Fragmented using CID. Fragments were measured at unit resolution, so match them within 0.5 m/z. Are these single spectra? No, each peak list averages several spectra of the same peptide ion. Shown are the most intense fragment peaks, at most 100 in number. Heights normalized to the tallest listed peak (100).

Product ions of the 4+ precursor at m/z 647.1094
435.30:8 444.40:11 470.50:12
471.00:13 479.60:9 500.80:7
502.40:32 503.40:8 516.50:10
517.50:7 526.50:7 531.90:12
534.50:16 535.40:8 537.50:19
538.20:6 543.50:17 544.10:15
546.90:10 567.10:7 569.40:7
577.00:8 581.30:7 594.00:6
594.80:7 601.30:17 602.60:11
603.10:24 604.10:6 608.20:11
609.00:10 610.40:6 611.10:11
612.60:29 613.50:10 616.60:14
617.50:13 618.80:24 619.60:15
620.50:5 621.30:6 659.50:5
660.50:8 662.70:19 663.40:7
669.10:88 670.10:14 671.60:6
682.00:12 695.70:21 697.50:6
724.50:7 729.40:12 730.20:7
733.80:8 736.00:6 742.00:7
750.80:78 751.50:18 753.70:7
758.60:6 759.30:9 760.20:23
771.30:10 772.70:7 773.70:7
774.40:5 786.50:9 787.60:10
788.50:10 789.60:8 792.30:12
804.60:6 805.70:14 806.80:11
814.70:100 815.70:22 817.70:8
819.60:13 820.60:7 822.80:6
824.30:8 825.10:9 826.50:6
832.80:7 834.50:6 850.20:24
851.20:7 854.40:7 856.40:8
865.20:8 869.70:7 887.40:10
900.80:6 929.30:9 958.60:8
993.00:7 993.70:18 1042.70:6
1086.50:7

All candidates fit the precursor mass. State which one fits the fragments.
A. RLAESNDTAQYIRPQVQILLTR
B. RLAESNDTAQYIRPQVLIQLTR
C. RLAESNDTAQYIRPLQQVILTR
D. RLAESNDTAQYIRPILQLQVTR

Final answer: C, RLAESNDTAQYIRPLQQVILTR. Matches among the b and y ions: 25 for A, 23 for B, 33 for C and 26 for D.

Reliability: 0.99
Annotated peaks:
444.40  b8(2+)
502.40  y4
503.40  y4 M+1
601.30  y5
669.10  y11(2+)
682.00  b12(2+)
729.40  y6
750.80  y12(2+)
760.20  b13(2+)
786.50  b7
814.70  y13(2+)
850.20  y14(2+)
887.40  b8
929.30  b16(2+)
1086.50  b10